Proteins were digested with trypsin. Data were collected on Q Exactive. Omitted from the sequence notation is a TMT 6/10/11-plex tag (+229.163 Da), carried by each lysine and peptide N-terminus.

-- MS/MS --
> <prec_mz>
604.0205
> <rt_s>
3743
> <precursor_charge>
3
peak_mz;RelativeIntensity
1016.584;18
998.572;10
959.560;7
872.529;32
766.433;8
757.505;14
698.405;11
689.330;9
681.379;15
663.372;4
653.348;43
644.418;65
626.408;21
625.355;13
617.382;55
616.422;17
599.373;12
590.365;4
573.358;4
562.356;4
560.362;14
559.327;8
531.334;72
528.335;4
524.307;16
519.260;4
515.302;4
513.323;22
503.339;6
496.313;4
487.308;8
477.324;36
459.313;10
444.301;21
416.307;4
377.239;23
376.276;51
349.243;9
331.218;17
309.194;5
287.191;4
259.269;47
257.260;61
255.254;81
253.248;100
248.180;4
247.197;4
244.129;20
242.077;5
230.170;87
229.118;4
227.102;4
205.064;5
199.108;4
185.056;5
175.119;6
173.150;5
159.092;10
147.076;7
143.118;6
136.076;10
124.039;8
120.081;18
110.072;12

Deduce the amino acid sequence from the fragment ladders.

Neutral precursor mass: 1809.040 Da, from m/z 604.0205 at charge 3+.

Take water plus a proton (19.018) as the start and read the y series from the C-terminus:
y1 376.276: +357.258 = K(+229.16)
y2 477.324: +101.048 = T
y4 681.379: +204.055 = a mass that would fit C + T, or G + M(+15.99)
Beyond the last y ion, up to the whole peptide (MH+): 1128.67 = a stretch of undetermined residues

b-ion series, N-terminus onward, starting at 1.007 (a proton):
b1 331.218: +330.211 = T with the terminal +229.16
b2 444.301: +113.083 = L/I
b3 531.334: +87.033 = S
b4 644.418: +113.084 = L/I
b5 757.505: +113.087 = L/I
b6 872.529: +115.024 = D
b7 959.560: +87.031 = S
b8 1016.584: +57.024 = G

Joining the ladders at b 1016.584 and y 681.379: 113.09 = L/I

Partial sequence: TLSLLDSGL<204.055>TK. L = Leu or Ile.

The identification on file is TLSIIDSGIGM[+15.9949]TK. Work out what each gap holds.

- GM[+15.9949]: calculated 204.057, observed 204.055
Peptide mass: 1809.032 Da (calculated).

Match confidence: high
Peak labels:
whole tag: 230.170
b1: 331.218
y1: 376.276
a2: 416.307
b2: 444.301
y2-H2O: 459.313
y2: 477.324
a3: 503.339
b3-H2O: 513.323
b3: 531.334
y3-CH4SO: 560.362
a4: 616.422
y4-CH4SO: 617.382
b4-H2O: 626.408
b4: 644.418
y4-H2O: 663.372
y4: 681.379
b5: 757.505
b6: 872.529
b7: 959.560
b8-H2O: 998.572
b8: 1016.584